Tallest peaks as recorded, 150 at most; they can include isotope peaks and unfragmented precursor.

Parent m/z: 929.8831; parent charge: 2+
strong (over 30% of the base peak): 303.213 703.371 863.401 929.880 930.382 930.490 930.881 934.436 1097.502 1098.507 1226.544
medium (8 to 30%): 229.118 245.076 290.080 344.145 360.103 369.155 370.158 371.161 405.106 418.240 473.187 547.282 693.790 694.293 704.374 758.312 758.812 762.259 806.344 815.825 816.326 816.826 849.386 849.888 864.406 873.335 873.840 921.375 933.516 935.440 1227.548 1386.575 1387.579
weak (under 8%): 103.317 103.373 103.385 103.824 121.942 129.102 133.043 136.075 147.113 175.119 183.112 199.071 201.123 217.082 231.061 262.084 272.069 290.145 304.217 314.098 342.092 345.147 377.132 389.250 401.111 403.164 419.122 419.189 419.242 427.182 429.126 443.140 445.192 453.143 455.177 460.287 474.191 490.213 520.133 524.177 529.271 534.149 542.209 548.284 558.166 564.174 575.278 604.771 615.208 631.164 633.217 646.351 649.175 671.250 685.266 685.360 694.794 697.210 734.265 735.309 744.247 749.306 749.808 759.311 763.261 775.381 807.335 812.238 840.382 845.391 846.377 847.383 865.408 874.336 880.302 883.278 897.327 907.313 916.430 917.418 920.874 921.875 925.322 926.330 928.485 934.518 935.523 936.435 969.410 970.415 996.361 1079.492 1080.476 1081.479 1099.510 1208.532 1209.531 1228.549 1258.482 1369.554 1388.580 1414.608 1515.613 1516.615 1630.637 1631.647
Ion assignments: y1 (147.113); y2 (303.213); y3 (418.240); y4 (547.282); y5 (646.351); y6 (703.371); y7 (863.401); y8 (934.436); y9 (1097.502); y10 (1226.544); y11 (1386.575); y11(2+) (693.790); y12 (1515.613); y12(2+) (758.312); y13 (1630.637); y13(2+) (815.825); y14(2+) (873.335); b2 (229.118); b3 (344.145); b4 (473.187); b5 (633.217); b6 (762.259); b7 (925.322); b8 (996.361); y1-H2O (129.102); y4-H2O (529.271); y6-H2O (685.360); y7-H2O (845.391); y7-NH3 (846.377); y8-H2O (916.430); y8-NH3 (917.418); y9-H2O (1079.492); y9-NH3 (1080.476); y10-H2O (1208.532); y10-H2O(2+) (604.771); y11-NH3 (1369.554); y12-H2O(2+) (749.306); b4-H2O (455.177); b5-H2O (615.208); b6-H2O (744.247); b7-H2O (907.313); a2 (201.123); a4 (445.192); a6 (734.265); a7 (897.327); precursor-H2O(2+) (920.874); precursor-NH3(2+) (921.375); precursor(2+) (929.880); int. DE-CO (217.082); int. DD (231.061); int. DE (245.076); int. EC[Carbamidomethyl]-CO (262.084); int. EC[Carbamidomethyl]-H2O (272.069); int. EC[Carbamidomethyl] (290.080); int. DDE-H2O (342.092); int. DDE (360.103); int. EC[Carbamidomethyl]E-H2O (401.111); int. DEC[Carbamidomethyl] (405.106); int. EC[Carbamidomethyl]E (419.122); int. C[Carbamidomethyl]EY (453.143); int. DDEC[Carbamidomethyl] (520.133); int. C[Carbamidomethyl]EYA (524.177); int. DEC[Carbamidomethyl]E (534.149); immonium C(cam) (133.043); immonium Y (136.075); y2 M+1 (304.217); b3 M+1 (345.147); y3 M+1 (419.242); b4 M+1 (474.191); y4 M+1 (548.284); y11(2+) M+1 (694.293); y11(2+) M+2 (694.794); y6 M+1 (704.374); y12-H2O(2+) M+1 (749.808); y12(2+) M+1 (758.812); y12(2+) M+2 (759.311); b6 M+1 (763.261); y13(2+) M+1 (816.326); y13(2+) M+2 (816.826); y7-NH3 M+1 (847.383); y7 M+1 (864.406); y7 M+2 (865.408); y14(2+) M+1 (873.840); y14(2+) M+2 (874.336); precursor-NH3(2+) M+1 (921.875); b7 M+1 (926.330); precursor(2+) M+1 (930.382); precursor(2+) M+2 (930.881); y8 M+1 (935.440); y8 M+2 (936.435); y9-NH3 M+1 (1081.479); y9 M+1 (1098.507); y9 M+2 (1099.510); y10-H2O M+1 (1209.531); y10 M+1 (1227.548); y10 M+2 (1228.549); y11 M+1 (1387.579); y11 M+2 (1388.580); y12 M+1 (1516.615); y13 M+1 (1631.647)
Peptide call: LDDEC[Carbamidomethyl]EYAC[Carbamidomethyl]GVEDRK, probability 0.99
Modifications: carbamidomethylation on C5 and carbamidomethylation on C9 | Precursor mass error: +0.4 ppm | Matched intensity: 78% | Order not fixed by the main ion series: none

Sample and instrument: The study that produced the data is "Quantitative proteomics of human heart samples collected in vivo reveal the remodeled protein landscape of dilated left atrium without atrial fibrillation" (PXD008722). The sample was prepared from Homo sapiens. Sample details: material: right atrium biopsy; clinical group: mitral valve regurgitation; fraction: 4. Digest: trypsin. The mass spectrometer used was Q Exactive, with HCD as the fragmentation method.